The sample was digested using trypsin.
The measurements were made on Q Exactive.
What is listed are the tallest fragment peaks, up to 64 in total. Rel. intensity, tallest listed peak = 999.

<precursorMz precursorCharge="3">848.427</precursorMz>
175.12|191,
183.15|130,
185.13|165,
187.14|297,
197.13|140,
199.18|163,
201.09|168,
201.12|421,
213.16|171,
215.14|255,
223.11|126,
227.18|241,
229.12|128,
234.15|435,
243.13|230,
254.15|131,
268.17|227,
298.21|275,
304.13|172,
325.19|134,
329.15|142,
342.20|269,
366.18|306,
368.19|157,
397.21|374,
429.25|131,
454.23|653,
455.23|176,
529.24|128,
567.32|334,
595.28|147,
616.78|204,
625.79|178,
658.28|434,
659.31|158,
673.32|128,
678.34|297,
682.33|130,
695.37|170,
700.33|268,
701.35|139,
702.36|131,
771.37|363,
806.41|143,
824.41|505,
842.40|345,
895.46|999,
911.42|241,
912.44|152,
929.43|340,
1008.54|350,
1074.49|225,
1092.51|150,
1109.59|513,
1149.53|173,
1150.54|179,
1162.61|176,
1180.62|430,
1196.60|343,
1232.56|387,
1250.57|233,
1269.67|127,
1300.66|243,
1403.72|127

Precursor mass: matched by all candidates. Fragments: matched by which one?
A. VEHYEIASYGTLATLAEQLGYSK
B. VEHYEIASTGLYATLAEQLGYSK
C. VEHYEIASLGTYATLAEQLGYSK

Choice A (VEHYEIASYGTLATLAEQLGYSK).

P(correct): 99%
Explained peaks:
234.15,y2
397.21,y3
454.23,y4
567.32,y5
695.37,y6
824.41,y7
895.46,y8
1008.54,y9
1109.59,y10
1180.62,y11
229.12,b2
366.18,b3
529.24,b4
658.28,b5
771.37,b6
842.40,b7
929.43,b8
1092.51,b9
1149.53,b10
1250.57,b11
625.79,b11++
682.33,b12++
678.34,y6-NH3
806.41,y7-H2O
1162.61,y11-H2O
911.42,b8-H2O
1074.49,b9-H2O
1232.56,b11-H2O
616.78,b11-H2O++
673.32,b12-H2O++
201.12,a2
185.13,internal-IA
187.14,internal-TL-CO
197.13,internal-TL-H2O
201.09,internal-AE
215.14,internal-TL
243.13,internal-EI
329.15,internal-AEQ